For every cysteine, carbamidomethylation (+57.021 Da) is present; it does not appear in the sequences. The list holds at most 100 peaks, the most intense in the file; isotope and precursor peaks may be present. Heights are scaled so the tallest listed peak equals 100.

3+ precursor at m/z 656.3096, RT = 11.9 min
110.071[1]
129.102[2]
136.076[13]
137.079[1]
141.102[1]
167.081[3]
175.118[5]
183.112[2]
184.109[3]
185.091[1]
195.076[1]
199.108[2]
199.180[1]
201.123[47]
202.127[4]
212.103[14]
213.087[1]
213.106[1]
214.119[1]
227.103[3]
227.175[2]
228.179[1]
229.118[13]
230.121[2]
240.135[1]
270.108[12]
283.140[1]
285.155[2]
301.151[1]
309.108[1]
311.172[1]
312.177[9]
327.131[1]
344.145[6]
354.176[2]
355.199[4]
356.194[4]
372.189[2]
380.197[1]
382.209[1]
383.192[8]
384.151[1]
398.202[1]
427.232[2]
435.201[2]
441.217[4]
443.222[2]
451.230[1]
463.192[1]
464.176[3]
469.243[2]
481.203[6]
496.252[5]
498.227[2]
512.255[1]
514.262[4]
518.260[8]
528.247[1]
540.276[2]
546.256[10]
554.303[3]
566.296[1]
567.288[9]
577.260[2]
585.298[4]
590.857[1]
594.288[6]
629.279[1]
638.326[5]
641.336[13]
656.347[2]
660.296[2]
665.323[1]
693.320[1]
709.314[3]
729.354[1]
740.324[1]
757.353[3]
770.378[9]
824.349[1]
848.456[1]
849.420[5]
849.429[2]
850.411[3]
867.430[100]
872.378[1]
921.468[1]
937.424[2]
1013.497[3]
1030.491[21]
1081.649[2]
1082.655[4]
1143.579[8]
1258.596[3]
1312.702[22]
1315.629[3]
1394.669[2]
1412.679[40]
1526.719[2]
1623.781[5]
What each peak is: 175.118 [y_1]; 312.177 [y_2]; 441.217 [y_3]; 554.303 [y_4]; 641.336 [y_5]; 770.378 [y_6]; 867.430 [y_7]; 1030.491 [y_8]; 1143.579 [y_9]; 1258.596 [y_10]; 1315.629 [y_11]; 1412.679 [y_12]; 1623.781 [y_14]; 229.118 [b_2]; 344.145 [b_3]; 709.314 [b_7]; 937.424 [b_9]; 849.420 [y_7-H2O]; 850.411 [y_7-NH3]; 1394.669 [y_12-H2O]; 201.123 [a_2]; 184.109 [int PN-CO]; 185.091 [int DP-CO]; 199.108 [int PE-CO]; 212.103 [int PN]; 213.087 [int DP]; 227.103 [int PE]; 270.108 [int PGD]; 327.131 [int DPN]; 383.192 [int PGDL]; 384.151 [int NPGD]; 481.203 [int PNPGD]; 546.256 [int PGDLY]; 594.288 [int PNPGDL]; 693.320 [int PESLEH]; 110.071 [imm(H)]; 136.076 [imm(Y)]; 137.079 [imm(Y)+i]; 202.127 [a_2+i]; 213.106 [int PN+i]; 230.121 [b_2+i]
Peptide: DLDPNPGDLYPESLEHR (high)
Mods: none | Theoretical neutral mass: 1965.9068 Da | Mass error: +0.1 ppm | Share of listed intensity explained: 73% | Cleavages seen: 14 of 16 | Residues the ladder does not order: D1-L2, P4-N5

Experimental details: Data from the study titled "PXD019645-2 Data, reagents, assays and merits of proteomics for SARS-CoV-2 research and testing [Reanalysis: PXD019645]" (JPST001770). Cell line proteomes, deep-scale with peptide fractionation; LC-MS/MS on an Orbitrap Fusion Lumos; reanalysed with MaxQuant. The digest was prepared with trypsin. The mass spectrometer used for acquisition was Orbitrap Fusion Lumos.